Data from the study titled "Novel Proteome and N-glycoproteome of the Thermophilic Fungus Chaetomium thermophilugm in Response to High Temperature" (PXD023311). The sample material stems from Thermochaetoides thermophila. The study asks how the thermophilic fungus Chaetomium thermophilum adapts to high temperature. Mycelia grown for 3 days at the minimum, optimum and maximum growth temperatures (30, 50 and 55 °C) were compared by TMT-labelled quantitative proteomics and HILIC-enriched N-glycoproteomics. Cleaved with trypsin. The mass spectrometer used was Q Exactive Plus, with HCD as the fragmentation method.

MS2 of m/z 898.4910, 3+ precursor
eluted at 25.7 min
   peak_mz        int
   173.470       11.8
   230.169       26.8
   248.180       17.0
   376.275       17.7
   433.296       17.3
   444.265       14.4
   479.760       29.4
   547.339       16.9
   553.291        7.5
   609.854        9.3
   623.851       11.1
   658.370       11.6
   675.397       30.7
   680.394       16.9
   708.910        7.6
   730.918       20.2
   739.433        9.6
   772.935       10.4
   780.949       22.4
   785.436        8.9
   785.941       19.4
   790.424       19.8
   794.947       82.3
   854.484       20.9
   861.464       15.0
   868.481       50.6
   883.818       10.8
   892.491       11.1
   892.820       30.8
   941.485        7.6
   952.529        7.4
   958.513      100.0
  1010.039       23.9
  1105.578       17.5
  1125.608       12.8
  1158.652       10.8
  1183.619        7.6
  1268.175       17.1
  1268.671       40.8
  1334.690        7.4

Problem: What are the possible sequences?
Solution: [+229.1629]-VDTTRPFTVITQFPADQNGK[+229.1629]
Confidence: 99%

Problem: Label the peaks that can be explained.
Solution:
m/z 958.513: y7
m/z 794.947: b12^2
m/z 868.481: b13^2
m/z 892.820: p-NH3^3
m/z 675.397: y4
m/z 479.760: y7^2
m/z 230.169: whole tag
m/z 1010.039: b16^2
m/z 730.918: b11^2
m/z 790.424: y5
m/z 785.941: b12-H2O^2
m/z 376.275: y1
m/z 1105.578: y8
m/z 433.296: y2
m/z 680.394: b10^2
m/z 547.339: y3
m/z 861.464: y6
m/z 444.265: b2
m/z 1125.608: y18^2
m/z 658.370: y4-NH3
m/z 892.491: p-H2O^3
m/z 623.851: b9^2
m/z 785.436: b5-NH3
m/z 941.485: y7-NH3
m/z 553.291: y8^2
m/z 952.529: b15^2
m/z 1334.690: y10